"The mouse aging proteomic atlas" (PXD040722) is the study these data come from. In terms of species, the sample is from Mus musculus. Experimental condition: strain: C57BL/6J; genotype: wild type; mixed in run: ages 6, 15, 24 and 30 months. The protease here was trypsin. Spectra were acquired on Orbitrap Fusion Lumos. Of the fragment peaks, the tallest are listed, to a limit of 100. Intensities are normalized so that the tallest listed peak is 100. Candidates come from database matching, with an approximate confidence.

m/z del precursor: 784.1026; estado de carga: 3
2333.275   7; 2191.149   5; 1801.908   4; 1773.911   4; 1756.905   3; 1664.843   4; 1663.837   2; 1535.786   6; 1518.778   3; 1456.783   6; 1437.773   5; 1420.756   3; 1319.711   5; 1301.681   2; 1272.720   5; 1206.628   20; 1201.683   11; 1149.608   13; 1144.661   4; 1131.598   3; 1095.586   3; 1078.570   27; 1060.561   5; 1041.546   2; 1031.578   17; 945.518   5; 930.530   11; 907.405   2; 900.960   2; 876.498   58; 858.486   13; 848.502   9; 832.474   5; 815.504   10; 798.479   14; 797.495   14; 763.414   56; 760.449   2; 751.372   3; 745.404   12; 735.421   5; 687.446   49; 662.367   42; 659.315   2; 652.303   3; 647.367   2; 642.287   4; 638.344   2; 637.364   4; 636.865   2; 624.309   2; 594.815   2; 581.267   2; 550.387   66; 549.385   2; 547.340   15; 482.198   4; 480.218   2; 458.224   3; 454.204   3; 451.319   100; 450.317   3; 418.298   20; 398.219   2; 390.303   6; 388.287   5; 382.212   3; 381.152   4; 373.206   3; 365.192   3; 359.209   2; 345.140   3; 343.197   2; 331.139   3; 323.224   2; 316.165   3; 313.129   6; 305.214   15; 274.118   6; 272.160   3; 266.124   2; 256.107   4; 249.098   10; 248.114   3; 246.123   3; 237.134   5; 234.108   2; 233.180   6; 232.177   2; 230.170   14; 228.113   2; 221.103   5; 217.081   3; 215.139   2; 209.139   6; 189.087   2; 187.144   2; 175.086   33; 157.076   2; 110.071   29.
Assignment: (+304.21)-LEDTLW(+15.99)AGLTDQHVK(+304.21) (90%)
Precursor error: +1.5 ppm
Explained intensity: 79%
Backbone bonds with an ion: 14 of 14
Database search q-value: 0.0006
Source protein: 3-ketoacyl-CoA thiolase, mitochondrial (Acaa2, Q8BWT1)
Residues: 144-158
Taxon: Mus musculus
Matched peaks: 451.319 y1, 550.387 y2, 687.446 y3, 815.504 y4, 930.530 y5, 1031.578 y6, 1144.661 y7, 1201.683 y8, 1272.720 y9, 636.865 y9++, 418.298 b1, 547.340 b2, 662.367 b3, 763.414 b4, 876.498 b5, 1078.570 b6, 1149.608 b7, 1206.628 b8, 1319.711 b9, 1420.756 b10, 1535.786 b11, 1663.837 b12, 900.960 b13++, 797.495 y4-H2O, 798.479 y4-NH3, 1456.783 y10-H2O, 745.404 b4-H2O, 858.486 b5-H2O, 1060.561 b6-H2O, 1131.598 b7-H2O, 390.303 a1, 735.421 a4, 848.502 a5, 187.144 int(TL-CO), 189.087 int(DT-CO), 209.139 int(HV-CO), 215.139 int(TL), 217.081 int(DT), 237.134 int(HV), 246.123 int(W(+15.99)A-CO), 266.124 int(QH), 272.160 int(GLT), 274.118 int(W(+15.99)A), 316.165 int(LW(+15.99)), 331.139 int(W(+15.99)AG), 343.197 int(AGLT), 345.140 int(TDQ), 365.192 int(QHV), 381.152 int(DQH), 458.224 int(LTDQ), 480.218 int(DQHV), 482.198 int(TDQH), 110.071 imm H, 305.214 tag ion